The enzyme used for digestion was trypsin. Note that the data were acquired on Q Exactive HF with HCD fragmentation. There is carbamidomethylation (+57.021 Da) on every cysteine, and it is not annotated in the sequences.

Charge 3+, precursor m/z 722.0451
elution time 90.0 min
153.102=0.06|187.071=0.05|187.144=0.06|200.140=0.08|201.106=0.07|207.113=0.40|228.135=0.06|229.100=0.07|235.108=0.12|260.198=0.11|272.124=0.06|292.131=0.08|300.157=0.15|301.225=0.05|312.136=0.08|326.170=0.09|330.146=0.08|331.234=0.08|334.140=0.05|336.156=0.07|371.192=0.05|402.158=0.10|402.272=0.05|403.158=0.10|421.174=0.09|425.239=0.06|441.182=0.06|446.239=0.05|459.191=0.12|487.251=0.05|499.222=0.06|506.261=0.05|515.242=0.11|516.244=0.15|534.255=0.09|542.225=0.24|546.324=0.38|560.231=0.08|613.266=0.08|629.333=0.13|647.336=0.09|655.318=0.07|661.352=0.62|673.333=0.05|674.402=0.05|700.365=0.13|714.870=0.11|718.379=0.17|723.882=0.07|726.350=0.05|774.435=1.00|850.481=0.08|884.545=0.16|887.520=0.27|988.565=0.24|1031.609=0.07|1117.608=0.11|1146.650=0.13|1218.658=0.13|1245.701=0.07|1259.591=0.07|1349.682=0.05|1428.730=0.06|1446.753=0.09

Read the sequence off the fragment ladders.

The precursor sits at m/z 722.0451 with charge 3+, so the neutral mass is 2163.113 Da.

The y series goes from the C-terminus, and its starting value is water plus a proton (19.018):
y2 260.198: +241.180 = possibly K + L/I (order not shown)
y3 331.234: +71.036 = A
y4 402.272: +71.038 = A
y6 546.324: +144.052 = possibly G + S (order not shown)
y7 661.352: +115.028 = D
y8 774.435: +113.083 = L/I
y9 887.520: +113.085 = L/I
y10 988.565: +101.045 = T
y11 1117.608: +129.043 = E
y12 1218.658: +101.050 = T
y13 1349.682: +131.024 = M
y14 1446.753: +97.071 = P
The last y ion falls 717.37 short of MH+, which corresponds to a gap of unknown composition

Take a proton (1.007) as the start and read the b series from the N-terminus:
b2 235.108: +234.101 = possibly A + Y, or F + S, or H + P (order not shown)
b3 292.131: +57.023 = G
b4 421.174: +129.043 = E
b5 534.255: +113.081 = L/I
b6 647.336: +113.081 = L/I
b7 718.379: +71.043 = A

From these steps alone: {234.101}GELLAPMTETLLD{144.052}AA{241.180}. L = Leu or Ile.

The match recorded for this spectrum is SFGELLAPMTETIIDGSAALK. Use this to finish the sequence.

The gap of 234.101 is SF, calculated 234.100.
The gap of 144.052 is GS, calculated 144.053.
The gap of 241.180 is LK, calculated 241.179.
Its calculated mass is 2163.113 Da, and the precursor gives 2163.113.

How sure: very strong, 99%
Peak assignments: {"int. GE": 187.071, "int. PM-CO": 201.106, "a2": 207.113, "int. PM": 229.100, "b2": 235.108, "y2": 260.198, "b3": 292.131, "int. GEL": 300.157, "int. PMT-H2O": 312.136, "int. PMT": 330.146, "y3": 331.234, "int. FGE": 334.140, "y4": 402.272, "b4-H2O": 403.158, "b4": 421.174, "int. PMTE": 459.191, "a5": 506.261, "b5-H2O": 516.244, "b5": 534.255, "y6": 546.324, "b6-H2O": 629.333, "b6": 647.336, "y7": 661.352, "b7-H2O": 700.365, "y14-H2O 2+": 714.870, "b7": 718.379, "y14 2+": 723.882, "y8": 774.435, "y9": 887.520, "y10": 988.565, "y11": 1117.608, "y12": 1218.658, "b12-H2O": 1259.591, "y13": 1349.682, "y14-H2O": 1428.730, "y14": 1446.753}